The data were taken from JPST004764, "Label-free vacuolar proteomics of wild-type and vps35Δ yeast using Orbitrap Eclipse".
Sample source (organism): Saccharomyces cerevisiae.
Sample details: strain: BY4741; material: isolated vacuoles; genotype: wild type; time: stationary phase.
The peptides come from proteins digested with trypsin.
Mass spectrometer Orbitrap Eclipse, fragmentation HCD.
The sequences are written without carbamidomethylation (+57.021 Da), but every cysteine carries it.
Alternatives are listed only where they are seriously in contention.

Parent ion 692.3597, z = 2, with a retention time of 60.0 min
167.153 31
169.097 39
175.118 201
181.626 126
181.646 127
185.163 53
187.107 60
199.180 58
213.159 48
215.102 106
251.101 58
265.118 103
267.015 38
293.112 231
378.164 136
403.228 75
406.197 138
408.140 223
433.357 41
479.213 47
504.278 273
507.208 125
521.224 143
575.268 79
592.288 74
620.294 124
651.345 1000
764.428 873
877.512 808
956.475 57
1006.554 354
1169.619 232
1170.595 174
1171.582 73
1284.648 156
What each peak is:
y1	175.118
y3	403.228
y4	504.278
y5	651.345
y6	764.428
y7	877.512
y8	1006.554
y9	1169.619
y10	1284.648
b2	215.102
b3	378.164
b4	507.208
b5	620.294
a2	187.107
a4	479.213
YE-CO internal	265.118
YE internal	293.112
YEL internal	406.197
DYE internal	408.140
DYEL internal	521.224
Potential peptides:
- VDYELIFTIDR (confident, 99%)
Modified residues: none | Bond coverage: 9 of 10 | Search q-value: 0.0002 | Protein: Nucleus-vacuole junction protein 1 (NVJ1, P38881) | Organism: Saccharomyces cerevisiae | Order not shown by the fragments: I9-D10